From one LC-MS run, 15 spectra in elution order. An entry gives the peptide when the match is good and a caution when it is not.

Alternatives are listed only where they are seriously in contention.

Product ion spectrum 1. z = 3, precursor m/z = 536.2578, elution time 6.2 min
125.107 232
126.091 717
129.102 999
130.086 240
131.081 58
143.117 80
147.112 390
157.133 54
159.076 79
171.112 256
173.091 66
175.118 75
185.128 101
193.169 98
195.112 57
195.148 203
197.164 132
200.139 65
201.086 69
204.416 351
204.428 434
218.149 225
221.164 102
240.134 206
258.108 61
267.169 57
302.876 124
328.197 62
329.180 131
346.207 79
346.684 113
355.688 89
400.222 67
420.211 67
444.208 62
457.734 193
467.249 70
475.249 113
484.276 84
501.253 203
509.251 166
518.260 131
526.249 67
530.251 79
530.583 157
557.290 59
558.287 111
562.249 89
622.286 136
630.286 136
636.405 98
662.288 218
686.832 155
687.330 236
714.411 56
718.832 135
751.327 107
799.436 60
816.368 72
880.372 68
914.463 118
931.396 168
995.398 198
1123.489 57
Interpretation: (+42.01)-KLAEKDEEM(+15.99)EQAK
Estimated probability: 90%
Monoisotopic mass: 1605.7556 Da | Matched intensity: 53% | Cleavages seen: 11 of 12
Fragment matches: 129.102 = y1-H2O, 147.112 = y1, 171.112 = b1, 130.086 = y1-NH3, 687.330 = y6-CH4SO, 218.149 = y2, 662.288 = y11++, 995.398 = y8, 931.396 = y8-CH4SO, 530.583 = precursor-NH3+++, 686.832 = y12-CH4SO++, 622.286 = y5, 630.286 = y11-CH4SO++, 718.832 = y12++, 329.180 = y3-NH3, 475.249 = y4, 558.287 = y5-CH4SO, 751.327 = y6, 562.249 = y9++, 355.688 = b6-NH3++, 484.276 = b4, 143.117 = a1, 346.207 = y3, 530.251 = precursor-H2O+++, 816.368 = y7-CH4SO, 467.249 = b4-NH3, 880.372 = y7, 420.211 = b7-NH3++, 200.139 = y2-H2O, 328.197 = y3-H2O, 444.208 = int AEKD, 1123.489 = y9, 267.169 = b2-NH3

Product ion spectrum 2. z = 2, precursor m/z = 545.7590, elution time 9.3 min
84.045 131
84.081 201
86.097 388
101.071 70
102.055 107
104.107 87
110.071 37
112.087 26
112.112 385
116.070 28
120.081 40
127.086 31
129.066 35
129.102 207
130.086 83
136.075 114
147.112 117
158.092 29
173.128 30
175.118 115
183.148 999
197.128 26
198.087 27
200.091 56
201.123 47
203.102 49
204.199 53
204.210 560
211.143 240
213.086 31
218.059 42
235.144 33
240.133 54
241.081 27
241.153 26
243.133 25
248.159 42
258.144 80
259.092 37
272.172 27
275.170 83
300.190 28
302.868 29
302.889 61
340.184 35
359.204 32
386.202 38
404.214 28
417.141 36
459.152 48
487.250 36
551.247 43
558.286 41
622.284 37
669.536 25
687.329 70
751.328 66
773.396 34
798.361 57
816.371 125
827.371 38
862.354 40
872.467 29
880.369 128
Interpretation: (+26.02)-ALEEAM(+15.99)EQK
Estimated probability: 85%
Monoisotopic mass: 1089.5012 Da | Matched intensity: 59% | Cleavages seen: 7 of 8 | Taxon: Mus musculus
Fragment matches: 183.148 = a2, 86.097 = immonium L/I, 211.143 = b2, 129.102 = y1-H2O, 84.081 = immonium K-NH3, 84.045 = immonium E-H2O, 880.369 = y7, 816.371 = y7-CH4SO, 147.112 = y1, 102.055 = immonium E, 275.170 = y2, 130.086 = y1-NH3, 258.144 = y2-NH3, 687.329 = y6-CH4SO, 101.071 = immonium Q, 751.328 = y6, 551.247 = y4, 558.286 = y5-CH4SO, 862.354 = y7-H2O, 386.202 = y3-H2O, 259.092 = int EE, 622.284 = y5, 487.250 = y4-CH4SO, 340.184 = b3, 404.214 = y3, 241.081 = int EE-H2O, 243.133 = int LE

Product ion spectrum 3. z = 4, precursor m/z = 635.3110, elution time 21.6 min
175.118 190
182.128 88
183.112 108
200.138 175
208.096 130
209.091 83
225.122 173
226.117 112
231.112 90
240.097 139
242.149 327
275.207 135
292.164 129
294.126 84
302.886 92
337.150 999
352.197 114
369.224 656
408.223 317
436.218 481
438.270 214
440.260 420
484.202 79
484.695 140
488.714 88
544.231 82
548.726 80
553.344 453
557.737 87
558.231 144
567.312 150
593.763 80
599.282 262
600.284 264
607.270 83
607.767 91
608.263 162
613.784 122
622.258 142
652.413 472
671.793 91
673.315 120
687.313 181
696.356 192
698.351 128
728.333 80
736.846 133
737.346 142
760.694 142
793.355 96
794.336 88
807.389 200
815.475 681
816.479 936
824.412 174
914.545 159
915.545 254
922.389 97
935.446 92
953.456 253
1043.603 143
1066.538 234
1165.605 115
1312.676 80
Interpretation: no peptide assigned

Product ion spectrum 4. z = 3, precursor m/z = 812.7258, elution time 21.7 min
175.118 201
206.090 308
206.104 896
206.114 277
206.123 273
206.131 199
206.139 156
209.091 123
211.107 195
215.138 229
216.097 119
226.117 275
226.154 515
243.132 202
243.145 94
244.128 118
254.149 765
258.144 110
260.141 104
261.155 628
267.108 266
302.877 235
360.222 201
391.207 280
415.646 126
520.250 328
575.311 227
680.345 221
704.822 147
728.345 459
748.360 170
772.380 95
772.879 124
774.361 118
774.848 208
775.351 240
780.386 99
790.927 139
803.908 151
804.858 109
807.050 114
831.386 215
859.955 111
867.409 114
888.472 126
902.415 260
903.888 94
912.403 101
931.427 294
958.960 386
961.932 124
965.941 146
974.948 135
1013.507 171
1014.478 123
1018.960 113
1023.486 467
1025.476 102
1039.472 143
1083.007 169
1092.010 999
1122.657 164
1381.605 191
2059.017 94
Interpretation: (+26.02)-VQHELDEAEERADIAESQVNK
Estimated probability: 80%
Fragment matches: 1092.010 = y19++, 254.149 = b2, 261.155 = y2, 226.154 = a2, 1023.486 = y18++, 728.345 = y19+++, 958.960 = y17++, 520.250 = b4, 931.427 = b16++, 391.207 = b3, 267.108 = int HE, 902.415 = y16++, 775.351 = b13++ M+1, 215.138 = int EL-CO, 575.311 = y5, 680.345 = y12++, 831.386 = b14++, 774.848 = b13++, 243.132 = int EL, 360.222 = y3, 748.360 = b6, 1083.007 = y19-H2O++, 965.941 = b17-H2O++, 974.948 = b17++, 888.472 = y8, 1014.478 = y18-H2O++, 216.097 = int SQ, 244.128 = y2-NH3, 807.050 = precursor-NH3+++, 780.386 = y14++, 243.145 = y2-H2O

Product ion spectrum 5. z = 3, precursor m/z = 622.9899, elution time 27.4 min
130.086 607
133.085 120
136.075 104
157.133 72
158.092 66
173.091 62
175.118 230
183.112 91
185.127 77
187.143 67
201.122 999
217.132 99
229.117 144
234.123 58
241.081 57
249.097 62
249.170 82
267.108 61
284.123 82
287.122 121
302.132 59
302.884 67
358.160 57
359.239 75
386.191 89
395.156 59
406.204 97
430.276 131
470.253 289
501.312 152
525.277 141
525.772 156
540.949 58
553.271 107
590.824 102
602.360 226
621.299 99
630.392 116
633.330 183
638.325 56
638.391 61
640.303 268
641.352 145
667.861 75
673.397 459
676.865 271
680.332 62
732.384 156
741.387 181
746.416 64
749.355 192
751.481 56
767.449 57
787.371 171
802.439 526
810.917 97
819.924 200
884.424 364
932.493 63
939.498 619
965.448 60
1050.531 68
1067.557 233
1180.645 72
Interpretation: LGDLDTALQHAKEDLAR with an M+1 precursor
Estimated probability: 55%
Close rivals: LGDLDTALHQAKEDLAR with an M+1 precursor (15%)
The peaks leave doubt about the order of one residue pair.
Fragment matches for the leading candidate: 939.498 = y8, 802.439 = y7, 470.253 = y8++, 676.865 = y12++, 1067.557 = y9, 175.118 = y1, 525.772 = y9-NH3++, 525.277 = y9-H2O++, 590.824 = y10++, 810.917 = b15++, 359.239 = y3, 667.861 = y12-H2O++, 1180.645 = y10, 1050.531 = y9-NH3, 158.092 = y1-NH3, 358.160 = int EDL

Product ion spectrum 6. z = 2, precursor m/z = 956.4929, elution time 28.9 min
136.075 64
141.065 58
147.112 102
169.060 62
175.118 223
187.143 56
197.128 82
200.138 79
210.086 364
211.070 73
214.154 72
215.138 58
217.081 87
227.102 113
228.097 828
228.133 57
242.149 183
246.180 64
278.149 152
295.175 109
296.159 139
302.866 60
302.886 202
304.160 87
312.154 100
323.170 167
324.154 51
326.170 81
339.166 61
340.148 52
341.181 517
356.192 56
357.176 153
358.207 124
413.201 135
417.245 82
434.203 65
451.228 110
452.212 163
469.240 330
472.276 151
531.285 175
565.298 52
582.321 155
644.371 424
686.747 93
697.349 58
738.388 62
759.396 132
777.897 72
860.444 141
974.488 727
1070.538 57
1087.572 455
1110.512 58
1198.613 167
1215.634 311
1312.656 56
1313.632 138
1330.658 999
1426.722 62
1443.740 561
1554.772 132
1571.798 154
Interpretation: (+42.01)-ANLQIDQINTDLNLER
Estimated probability: 30%
Fragment matches: 1330.658 = y11, 228.097 = b2, 974.488 = y8, 1443.740 = y12, 341.181 = b3, 1087.572 = y9, 644.371 = y5, 210.086 = b2-H2O, 469.240 = b4, 1215.634 = y10, 175.118 = y1, 242.149 = int LQ, 531.285 = y4, 1198.613 = y10-NH3, 323.170 = b3-H2O, 452.212 = b4-NH3, 582.321 = b5, 1571.798 = y13, 357.176 = int QID, 860.444 = y7, 1313.632 = y11-NH3, 1554.772 = y13-NH3, 759.396 = y6, 451.228 = b4-H2O, 217.081 = int TD, 304.160 = y2, 417.245 = y3, 200.138 = int NL-CO, 211.070 = b2-NH3, 214.154 = int LQ-CO, 1426.722 = y12-NH3, 697.349 = b6, 228.133 = int NL, 1070.538 = y9-NH3, 1312.656 = y11-H2O, 356.192 = int NLQ, 565.298 = b5-NH3, 324.154 = b3-NH3

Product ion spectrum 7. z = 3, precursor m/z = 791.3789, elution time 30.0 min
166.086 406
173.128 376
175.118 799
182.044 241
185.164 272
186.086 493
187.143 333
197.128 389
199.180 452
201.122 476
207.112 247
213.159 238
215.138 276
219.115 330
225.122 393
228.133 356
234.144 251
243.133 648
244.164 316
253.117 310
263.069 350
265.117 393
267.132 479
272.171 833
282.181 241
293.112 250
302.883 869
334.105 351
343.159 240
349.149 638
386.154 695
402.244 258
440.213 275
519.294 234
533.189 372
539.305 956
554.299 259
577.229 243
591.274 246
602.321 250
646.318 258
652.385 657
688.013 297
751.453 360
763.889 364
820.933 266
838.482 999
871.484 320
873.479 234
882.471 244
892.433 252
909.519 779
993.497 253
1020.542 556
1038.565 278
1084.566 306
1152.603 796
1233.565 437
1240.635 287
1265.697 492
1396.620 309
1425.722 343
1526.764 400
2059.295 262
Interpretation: (+42.01)-VEDM(+15.99)AELTC(+57.02)LNEASVLHNLR
Estimated probability: 90%
Monoisotopic mass: 2371.1148 Da | Matched intensity: 38% | Cleavages seen: 14 of 19 | Taxon: Mus musculus
Fragment matches: 838.482 = y7, 539.305 = y4, 175.118 = y1, 1152.603 = y10, 909.519 = y8, 386.154 = b3, 652.385 = y5, 243.133 = a2, 1265.697 = y11, 1526.764 = y13, 533.189 = b4, 763.889 = y13++, 751.453 = y6, 334.105 = int DM(+15.99)A, 1425.722 = y12, 253.117 = b2-H2O, 1038.565 = y9, 402.244 = y3

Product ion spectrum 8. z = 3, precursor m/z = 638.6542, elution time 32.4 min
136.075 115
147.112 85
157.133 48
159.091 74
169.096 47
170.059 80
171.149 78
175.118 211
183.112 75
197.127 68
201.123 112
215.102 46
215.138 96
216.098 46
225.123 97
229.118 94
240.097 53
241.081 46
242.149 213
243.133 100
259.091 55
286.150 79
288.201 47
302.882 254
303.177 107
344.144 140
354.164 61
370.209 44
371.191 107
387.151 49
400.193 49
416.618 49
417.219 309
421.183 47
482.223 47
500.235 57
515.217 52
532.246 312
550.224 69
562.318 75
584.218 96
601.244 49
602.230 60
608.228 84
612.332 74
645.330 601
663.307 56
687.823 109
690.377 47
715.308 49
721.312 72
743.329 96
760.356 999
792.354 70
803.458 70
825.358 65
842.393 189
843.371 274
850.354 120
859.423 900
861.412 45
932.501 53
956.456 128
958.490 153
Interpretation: LQQ(+0.98)ELDDLVVDLDNQR
Estimated probability: 85%
Close rivals: LQ(+0.98)QELDDLVVDLDNQR (10%)
Too few site-determining ions to place the modification firmly.
Monoisotopic mass: 1912.9378 Da | Matched intensity: 71% | Cleavages seen: 12 of 15 | Taxon: Mus musculus
Fragment matches for the leading candidate: 760.356 = y6, 859.423 = y7, 645.330 = y5, 532.246 = y4, 417.219 = y3, 843.371 = b7, 242.149 = b2, 175.118 = y1, 842.393 = y7-NH3, 958.490 = y8, 344.144 = int LDD, 956.456 = b8, 201.123 = int LD-CO, 303.177 = y2, 371.191 = b3, 243.133 = int EL, 225.123 = b2-NH3, 743.329 = y6-NH3, 215.138 = int EL-CO, 229.118 = int LD, 286.150 = y2-NH3, 825.358 = b7-H2O, 354.164 = b3-NH3, 500.235 = b4, 259.091 = int Q(+0.98)E, 515.217 = y4-NH3, 387.151 = int QQ(+0.98)E, 400.193 = y3-NH3, 482.223 = b4-H2O, 241.081 = int Q(+0.98)E-H2O, 215.102 = int VD

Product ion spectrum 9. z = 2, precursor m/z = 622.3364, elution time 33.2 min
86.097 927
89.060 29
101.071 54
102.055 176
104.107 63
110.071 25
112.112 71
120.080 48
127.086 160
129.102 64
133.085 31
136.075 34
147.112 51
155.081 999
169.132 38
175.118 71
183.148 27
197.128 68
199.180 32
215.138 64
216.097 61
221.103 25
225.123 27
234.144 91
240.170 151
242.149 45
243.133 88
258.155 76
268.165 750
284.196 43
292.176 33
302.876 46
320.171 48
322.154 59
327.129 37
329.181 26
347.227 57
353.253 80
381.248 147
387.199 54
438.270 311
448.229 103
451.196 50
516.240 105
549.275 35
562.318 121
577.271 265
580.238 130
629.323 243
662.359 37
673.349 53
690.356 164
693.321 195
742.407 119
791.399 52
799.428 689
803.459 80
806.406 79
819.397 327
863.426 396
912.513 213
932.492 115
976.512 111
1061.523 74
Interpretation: (+26.02)-AGLLGLLEEM(+15.99)R
Estimated probability: 90%
Monoisotopic mass: 1242.6642 Da | Matched intensity: 72% | Cleavages seen: 9 of 10
Fragment matches: 155.081 = b2, 86.097 = immonium L/I, 268.165 = b3, 799.428 = y7-CH4SO, 863.426 = y7, 438.270 = b5, 629.323 = y5-CH4SO, 912.513 = y8-CH4SO, 693.321 = y5, 102.055 = immonium E, 127.086 = a2, 240.170 = a3, 381.248 = b4, 580.238 = y4, 742.407 = y6-CH4SO, 976.512 = y8, 516.240 = y4-CH4SO, 243.133 = int LE, 353.253 = a4, 806.406 = y6, 258.155 = y2-CH4SO, 175.118 = y1, 215.138 = int LE-CO, 322.154 = y2, 387.199 = y3-CH4SO, 451.196 = y3, 284.196 = int GLL, 225.123 = int LE-H2O

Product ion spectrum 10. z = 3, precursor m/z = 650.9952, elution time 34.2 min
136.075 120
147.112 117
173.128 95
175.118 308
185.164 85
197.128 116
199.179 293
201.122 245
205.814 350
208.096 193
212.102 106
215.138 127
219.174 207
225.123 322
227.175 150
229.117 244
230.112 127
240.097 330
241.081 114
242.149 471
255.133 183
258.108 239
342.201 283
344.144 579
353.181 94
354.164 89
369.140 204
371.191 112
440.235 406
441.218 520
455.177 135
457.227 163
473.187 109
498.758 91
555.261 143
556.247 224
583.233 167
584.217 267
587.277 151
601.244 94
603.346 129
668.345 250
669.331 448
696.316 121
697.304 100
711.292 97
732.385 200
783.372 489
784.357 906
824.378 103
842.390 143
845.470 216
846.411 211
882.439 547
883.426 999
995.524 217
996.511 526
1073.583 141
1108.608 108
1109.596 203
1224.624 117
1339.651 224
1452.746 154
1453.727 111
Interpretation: LQQELDDLLVDLDHQ(+0.98)R
Estimated probability: 90%
Monoisotopic mass: 1949.9694 Da | Matched intensity: 59% | Cleavages seen: 12 of 15 | Taxon: Mus musculus
Fragment matches: 883.426 = y7, 784.357 = y6, 344.144 = int LDD, 996.511 = y8, 441.218 = y3, 242.149 = b2, 669.331 = y5, 240.097 = int QE-H2O, 225.123 = b2-NH3, 175.118 = y1, 199.179 = int LL-CO, 342.201 = int DLL, 201.122 = int LD-CO, 229.117 = int LD, 258.108 = int QE, 556.247 = y4, 1339.651 = y11, 846.411 = y14-H2O++, 1109.596 = y9, 457.227 = int LDDL, 1452.746 = y12, 227.175 = int LL, 842.390 = b7, 230.112 = int QE-CO, 1224.624 = y10, 371.191 = int QEL, 473.187 = int ELDD, 824.378 = b7-H2O, 353.181 = b3-NH3, 498.758 = y8++

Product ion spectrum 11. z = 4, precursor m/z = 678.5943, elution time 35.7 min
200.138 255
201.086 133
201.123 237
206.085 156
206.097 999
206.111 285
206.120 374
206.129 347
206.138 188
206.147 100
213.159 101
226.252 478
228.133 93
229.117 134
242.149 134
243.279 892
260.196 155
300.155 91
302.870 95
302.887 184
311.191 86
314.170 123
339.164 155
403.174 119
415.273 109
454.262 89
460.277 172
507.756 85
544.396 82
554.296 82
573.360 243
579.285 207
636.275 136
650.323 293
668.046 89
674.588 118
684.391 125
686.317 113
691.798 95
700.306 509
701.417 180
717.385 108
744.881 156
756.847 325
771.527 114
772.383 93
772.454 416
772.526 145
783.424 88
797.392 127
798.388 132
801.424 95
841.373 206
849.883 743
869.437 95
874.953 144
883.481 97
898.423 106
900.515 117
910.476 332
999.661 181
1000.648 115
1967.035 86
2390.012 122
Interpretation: unassigned

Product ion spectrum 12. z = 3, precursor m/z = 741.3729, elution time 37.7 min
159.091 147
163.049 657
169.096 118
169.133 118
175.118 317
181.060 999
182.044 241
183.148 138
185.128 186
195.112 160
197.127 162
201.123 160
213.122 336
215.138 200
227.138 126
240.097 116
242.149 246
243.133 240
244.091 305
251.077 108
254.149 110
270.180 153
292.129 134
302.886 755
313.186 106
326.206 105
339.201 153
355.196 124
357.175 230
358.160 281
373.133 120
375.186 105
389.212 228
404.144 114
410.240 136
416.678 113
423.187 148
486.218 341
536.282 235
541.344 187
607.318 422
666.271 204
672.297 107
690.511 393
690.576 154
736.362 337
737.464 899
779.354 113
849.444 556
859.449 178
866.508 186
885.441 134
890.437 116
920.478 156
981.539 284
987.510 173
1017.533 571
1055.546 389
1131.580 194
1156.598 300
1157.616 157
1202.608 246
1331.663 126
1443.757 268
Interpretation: GTLEDQIIQANPALEAFGNAK with a sodium ion in place of a proton (+21.982 Da) (unlocalised)
Estimated probability: 90%
Fragment matches: 1017.533 = y10, 849.444 = y8, 607.318 = y6, 736.362 = y7, 1443.757 = y14, 1202.608 = y12, 536.282 = y5, 357.175 = int DQI, 389.212 = y4, 666.271 = b6, 1131.580 = y11, 195.112 = y4++, 201.123 = y2-NH3, 920.478 = y9, 423.187 = b4, 779.354 = b7, 254.149 = b3-H2O, 313.186 = int IQA

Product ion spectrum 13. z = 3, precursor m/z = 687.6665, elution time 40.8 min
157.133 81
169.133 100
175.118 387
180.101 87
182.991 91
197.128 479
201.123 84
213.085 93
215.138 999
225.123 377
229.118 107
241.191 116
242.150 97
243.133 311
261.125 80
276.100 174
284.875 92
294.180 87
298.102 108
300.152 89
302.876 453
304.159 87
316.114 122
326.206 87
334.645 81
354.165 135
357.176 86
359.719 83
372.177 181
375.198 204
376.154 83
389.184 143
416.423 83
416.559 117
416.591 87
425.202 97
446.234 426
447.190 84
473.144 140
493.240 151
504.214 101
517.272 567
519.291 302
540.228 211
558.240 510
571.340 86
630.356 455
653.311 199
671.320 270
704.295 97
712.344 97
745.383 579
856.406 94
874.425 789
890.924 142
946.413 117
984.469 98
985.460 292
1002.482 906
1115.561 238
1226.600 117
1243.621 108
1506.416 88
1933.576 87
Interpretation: (+42.01)-SLEADLM(+15.99)QLQEDLAAAER
Estimated probability: 85%
Monoisotopic mass: 2059.9732 Da | Matched intensity: 74% | Cleavages seen: 15 of 17 | Taxon: Mus musculus
Fragment matches: 215.138 = a2, 1002.482 = y9, 874.425 = y8, 745.383 = y7, 517.272 = y5, 558.240 = b5, 630.356 = y6, 446.234 = y4, 175.118 = y1, 225.123 = b2-H2O, 243.133 = b2, 985.460 = y9-NH3, 671.320 = b6, 1115.561 = y10, 540.228 = b5-H2O, 375.198 = y3, 653.311 = b6-H2O, 372.177 = b3, 276.100 = int M(+15.99)Q, 389.184 = int LM(+15.99)Q, 354.165 = b3-H2O, 316.114 = int EAD, 1226.600 = y11-NH3, 946.413 = b8, 298.102 = int EAD-H2O, 1243.621 = y11, 229.118 = int DL, 504.214 = int DLM(+15.99)Q, 984.469 = y9-H2O, 242.150 = int QL, 425.202 = b4-H2O, 856.406 = y8-H2O, 304.159 = y2, 201.123 = int DL-CO, 447.190 = int ADLM(+15.99), 376.154 = int DLM(+15.99), 261.125 = int LM(+15.99)

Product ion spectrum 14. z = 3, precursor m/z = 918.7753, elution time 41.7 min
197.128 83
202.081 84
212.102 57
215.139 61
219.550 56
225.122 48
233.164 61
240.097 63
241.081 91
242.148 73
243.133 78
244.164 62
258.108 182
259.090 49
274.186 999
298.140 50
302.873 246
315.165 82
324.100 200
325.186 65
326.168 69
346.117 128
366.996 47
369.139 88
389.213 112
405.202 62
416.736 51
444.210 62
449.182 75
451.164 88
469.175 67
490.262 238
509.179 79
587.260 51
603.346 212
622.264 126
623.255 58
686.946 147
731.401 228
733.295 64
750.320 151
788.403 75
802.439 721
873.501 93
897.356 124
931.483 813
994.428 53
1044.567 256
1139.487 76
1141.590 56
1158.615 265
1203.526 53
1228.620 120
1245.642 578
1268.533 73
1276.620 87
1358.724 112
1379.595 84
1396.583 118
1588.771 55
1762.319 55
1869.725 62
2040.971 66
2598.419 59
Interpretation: YC(+57.02)GQLQM(+15.99)IQ(+0.98)EQISNLEAQITDVR
Estimated probability: 95%
Monoisotopic mass: 2753.3000 Da | Matched intensity: 76% | Cleavages seen: 18 of 22 | Taxon: Homo sapiens
Fragment matches: 274.186 = y2, 931.483 = y8, 802.439 = y7, 1245.642 = y11, 1158.615 = y10, 1044.567 = y9, 490.262 = y4, 731.401 = y6, 603.346 = y5, 324.100 = b2, 258.108 = int EQ, 750.320 = b6, 346.117 = int C(+57.02)GQ, 622.264 = b5, 897.356 = b7, 1228.620 = y11-NH3, 1396.583 = b11, 389.213 = y3, 1358.724 = y12, 241.081 = int Q(+0.98)E-H2O, 202.081 = int SN, 197.128 = int IT-H2O, 315.165 = int ISN, 509.179 = b4, 243.133 = int IQ(+0.98), 1139.487 = b9, 1268.533 = b10, 242.148 = int QL, 733.295 = b6-NH3, 240.097 = int EQ-H2O, 444.210 = int SNLE, 215.139 = int IT, 1141.590 = y10-NH3, 259.090 = int Q(+0.98)E

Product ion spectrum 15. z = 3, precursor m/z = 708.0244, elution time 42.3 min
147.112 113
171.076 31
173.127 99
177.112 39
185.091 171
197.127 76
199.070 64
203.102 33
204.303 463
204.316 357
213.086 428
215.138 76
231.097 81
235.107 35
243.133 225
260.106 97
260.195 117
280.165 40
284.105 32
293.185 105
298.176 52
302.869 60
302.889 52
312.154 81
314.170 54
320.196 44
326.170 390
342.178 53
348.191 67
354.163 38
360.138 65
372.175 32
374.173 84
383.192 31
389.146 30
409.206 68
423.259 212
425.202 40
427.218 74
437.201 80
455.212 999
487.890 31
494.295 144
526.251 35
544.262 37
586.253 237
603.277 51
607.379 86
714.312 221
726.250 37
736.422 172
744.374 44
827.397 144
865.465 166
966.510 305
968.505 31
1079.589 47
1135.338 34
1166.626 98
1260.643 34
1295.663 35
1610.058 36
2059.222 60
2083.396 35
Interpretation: (+26.02)-ADLEMQIESLTEELAYLK
Estimated probability: 90%
Monoisotopic mass: 2121.0551 Da | Matched intensity: 71% | Cleavages seen: 16 of 17 | Taxon: Homo sapiens
Fragment matches: 455.212 = b4, 213.086 = b2, 326.170 = b3, 966.510 = y8, 586.253 = b5, 243.133 = int LE, 714.312 = b6, 423.259 = y3, 736.422 = y6, 185.091 = a2, 865.465 = y7, 827.397 = b7, 494.295 = y4, 260.195 = y2, 147.112 = y1, 1166.626 = y10, 260.106 = int MQ, 607.379 = y5, 374.173 = int LEM, 231.097 = int TE, 437.201 = b4-H2O, 215.138 = int LT, 197.127 = int LT-H2O, 427.218 = a4, 348.191 = int LAY, 360.138 = int TEE, 314.170 = int ELA, 298.176 = a3, 1079.589 = y9, 354.163 = int EEL-H2O, 235.107 = int AY, 1295.663 = y11, 203.102 = int TE-CO, 372.175 = int EEL, 389.146 = int EMQ

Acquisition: Sampled organism(s): Mus musculus. Heart lysates in RIPA buffer immunoprecipitated with anti-DBT, anti-MCCA or IgG on protein G beads; tryptic peptides analysed label-free by nanoLC C18 on Q Exactive HF, positive ESI, data-dependent acquisition. The sample: genotype: wild type; treatment: anti-MCCA antibody pull-down. The protease used was trypsin. Fragmentation used: HCD.